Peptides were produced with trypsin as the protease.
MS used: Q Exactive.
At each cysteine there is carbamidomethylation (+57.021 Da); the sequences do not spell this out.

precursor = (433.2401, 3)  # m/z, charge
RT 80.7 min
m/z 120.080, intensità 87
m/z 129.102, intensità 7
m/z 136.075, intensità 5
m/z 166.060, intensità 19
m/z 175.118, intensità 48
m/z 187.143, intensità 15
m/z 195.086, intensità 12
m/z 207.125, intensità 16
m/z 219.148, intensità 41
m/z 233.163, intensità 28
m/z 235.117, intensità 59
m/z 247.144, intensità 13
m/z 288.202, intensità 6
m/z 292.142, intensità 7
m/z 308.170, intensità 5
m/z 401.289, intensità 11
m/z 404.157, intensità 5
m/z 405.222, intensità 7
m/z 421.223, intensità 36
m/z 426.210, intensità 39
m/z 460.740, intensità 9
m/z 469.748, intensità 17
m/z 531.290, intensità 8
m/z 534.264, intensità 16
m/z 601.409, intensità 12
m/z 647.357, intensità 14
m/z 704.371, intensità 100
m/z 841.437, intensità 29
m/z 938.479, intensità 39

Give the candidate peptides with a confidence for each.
{"VFIPHGLIMDR": "99%"}

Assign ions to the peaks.
120.080 → immonium F
175.118 → y1
195.086 → internal HG
207.125 → internal PH-28
219.148 → a2
235.117 → internal PH
247.144 → b2
292.142 → internal PHG
308.170 → internal HGL
404.157 → y3-17
405.222 → internal IPHG
421.223 → y7^2
460.740 → y8-18^2
469.748 → y8^2
534.264 → y4
647.357 → y5
704.371 → y6
841.437 → y7
938.479 → y8

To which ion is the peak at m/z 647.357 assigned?
That peak, m/z 647.357, is y5: the last 5 residues (LIMDR), charge 1+.

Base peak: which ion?
The signal at m/z 704.371 is annotated y6: the last 6 residues (GLIMDR), charge 1+.

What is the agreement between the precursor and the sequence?
From the calculated m/z, 433.2410, an error of -2.1 ppm follows.

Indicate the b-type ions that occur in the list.
b2.